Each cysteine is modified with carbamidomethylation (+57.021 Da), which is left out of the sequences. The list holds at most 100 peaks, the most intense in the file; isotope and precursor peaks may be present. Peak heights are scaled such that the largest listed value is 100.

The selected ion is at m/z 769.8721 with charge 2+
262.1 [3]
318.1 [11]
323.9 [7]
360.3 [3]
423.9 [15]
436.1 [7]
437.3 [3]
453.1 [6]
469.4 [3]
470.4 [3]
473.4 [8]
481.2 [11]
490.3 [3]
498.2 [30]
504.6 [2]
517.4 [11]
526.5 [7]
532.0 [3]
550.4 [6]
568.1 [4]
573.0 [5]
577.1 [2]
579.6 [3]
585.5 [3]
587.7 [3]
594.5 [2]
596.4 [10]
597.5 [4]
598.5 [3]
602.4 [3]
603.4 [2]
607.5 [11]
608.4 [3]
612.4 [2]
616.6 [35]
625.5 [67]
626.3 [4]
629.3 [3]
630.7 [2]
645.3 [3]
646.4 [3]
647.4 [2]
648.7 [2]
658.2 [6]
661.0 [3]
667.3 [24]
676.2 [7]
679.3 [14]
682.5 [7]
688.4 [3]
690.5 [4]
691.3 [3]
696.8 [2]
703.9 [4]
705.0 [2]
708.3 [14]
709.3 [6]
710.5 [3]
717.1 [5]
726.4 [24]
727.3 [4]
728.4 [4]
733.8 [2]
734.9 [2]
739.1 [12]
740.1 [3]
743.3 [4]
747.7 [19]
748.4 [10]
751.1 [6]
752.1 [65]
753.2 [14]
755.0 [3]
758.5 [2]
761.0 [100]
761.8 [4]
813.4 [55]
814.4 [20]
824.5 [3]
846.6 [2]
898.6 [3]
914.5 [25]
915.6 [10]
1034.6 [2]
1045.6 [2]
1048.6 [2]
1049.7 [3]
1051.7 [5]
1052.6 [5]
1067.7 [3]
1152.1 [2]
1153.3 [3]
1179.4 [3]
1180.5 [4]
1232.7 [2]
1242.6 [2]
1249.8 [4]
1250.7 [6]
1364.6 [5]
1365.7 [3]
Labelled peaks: 360.3 y3 +ANR, 473.4 y4 +L, 602.4 y5 +E, 813.4 y7 +PN, 914.5 y8 +T, 726.4 b7, 1250.7 b12, 1364.6 b13 +N, 517.4 y9-H2O^2, 616.6 y11-H2O^2, 708.3 b7-H2O, 1048.6 b10-H2O, 262.1 a3, 625.5 y11^2 or b6, 761.0 p-H2O^2, 709.3 b7-H2O 13C, 727.3 b7 13C, 814.4 y7 13C, 915.6 y8 13C, 1365.7 b13 13C
Shortlist:
#1 MGTPTHTPNELANR (very strong)
Modified residues: none
Elemental formula: C63H103N21O22S
Precursor mass error: -0.7 ppm
Explained intensity: 46%
Bonds covered: 7 of 13
Protein: Uncharacterized protein (Tb11.02.2250, Q385V2)
Protein positions: 1448-1461
Measured neutral mass: 1537.730 Da
Order not fixed by the main ion series: M1-H6, P8-N9

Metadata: Sample from Trypanosoma brucei brucei TREU927. Experimental condition: strain: TREU927; material: affinity-purified mitoribosomal small subunit assembly intermediate. Protease for the digest: trypsin. Run on LTQ Orbitrap Elite. MS2 resolution: low (0.5 m/z tolerance).